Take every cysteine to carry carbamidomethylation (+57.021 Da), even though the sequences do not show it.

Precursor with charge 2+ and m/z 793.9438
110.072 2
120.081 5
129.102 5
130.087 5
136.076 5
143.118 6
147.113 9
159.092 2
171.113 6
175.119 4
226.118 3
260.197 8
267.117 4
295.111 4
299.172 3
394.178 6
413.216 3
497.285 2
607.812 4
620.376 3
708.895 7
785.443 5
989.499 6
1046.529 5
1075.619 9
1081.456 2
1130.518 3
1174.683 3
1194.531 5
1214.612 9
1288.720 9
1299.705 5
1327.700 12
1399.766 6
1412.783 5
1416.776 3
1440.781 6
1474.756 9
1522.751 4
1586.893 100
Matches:
  AVQNVNEVIGPALIK, carrying a sodium ion in place of a proton (+21.982 Da) at an undetermined site, probability 90%
Protein: Enolase (SMACR_00379, A0A8S8ZQ61)
Annotation: y1-H2O 129.102; y1-NH3 130.087; a2 143.118; y1 147.113; b2 171.113; int(GPA) 226.118; y2 260.197; b3 299.172; b4 413.216; y13++ 708.895; precursor-NH3++ 785.443; b9 989.499; b10 1046.529; y10 1075.619; y11 1174.683; b12 1214.612; y12 1288.720; a13 1299.705; b13 1327.700; y13-NH3 1399.766; a14 1412.783; y13 1416.776; b14 1440.781; precursor 1586.893

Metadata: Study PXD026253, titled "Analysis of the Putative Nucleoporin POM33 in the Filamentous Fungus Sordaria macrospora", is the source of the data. Sample species: Sordaria macrospora. The study asks which proteins interact with the putative nucleoporin POM33 in Sordaria macrospora, and whether it anchors the STRIPAK complex. TagRFP-T pulldowns from a POM33-TagRFP-T complemented deletion strain were compared with a free TagRFP-T control strain, with three biological replicates in two independent experiments, followed by label-free quantification. Protease used: trypsin. Recorded on Q Exactive HF. The peak lists were processed by MaxQuant, which moves fragments of known charge to their 1+ m/z.